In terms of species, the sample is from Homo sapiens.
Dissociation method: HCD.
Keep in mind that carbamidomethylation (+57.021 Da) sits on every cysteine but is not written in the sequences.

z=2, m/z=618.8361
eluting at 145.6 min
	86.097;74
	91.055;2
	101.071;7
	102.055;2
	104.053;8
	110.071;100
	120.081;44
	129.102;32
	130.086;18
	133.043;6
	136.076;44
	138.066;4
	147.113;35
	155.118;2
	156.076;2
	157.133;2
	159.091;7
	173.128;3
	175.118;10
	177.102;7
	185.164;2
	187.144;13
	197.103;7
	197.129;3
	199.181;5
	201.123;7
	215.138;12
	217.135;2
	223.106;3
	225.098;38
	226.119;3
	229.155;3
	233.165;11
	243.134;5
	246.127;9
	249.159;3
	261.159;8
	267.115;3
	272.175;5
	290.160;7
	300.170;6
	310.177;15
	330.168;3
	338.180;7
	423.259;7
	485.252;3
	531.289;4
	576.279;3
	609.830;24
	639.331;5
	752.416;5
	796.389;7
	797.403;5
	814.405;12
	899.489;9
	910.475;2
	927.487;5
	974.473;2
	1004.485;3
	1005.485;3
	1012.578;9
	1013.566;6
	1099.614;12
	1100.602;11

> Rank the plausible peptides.
1) HSLFLTDLYK - 99%

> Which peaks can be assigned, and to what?
147.113 [y1]; 310.177 [y2]; 423.259 [y3]; 639.331 [y5]; 752.416 [y6]; 899.489 [y7]; 1012.578 [y8]; 1099.614 [y9]; 225.098 [b2]; 338.180 [b3]; 485.252 [b4]; 814.405 [b7]; 927.487 [b8]; 129.102 [y1-18]; 130.086 [y1-17]; 796.389 [b7-18]; 197.103 [a2]; 609.830 [precursor-18(2+)]; 173.128 [int(SL-28)]; 187.144 [int(LT-28)]; 197.129 [int(LT-18)]; 201.123 [int(SL)]; 215.138 [int(LT)]; 233.165 [int(LF-28)]; 261.159 [int(LF)]; 330.168 [int(LTD)]; 86.097 [Imm-L/I]; 110.071 [Imm-H]; 120.081 [Imm-F]; 136.076 [Imm-Y]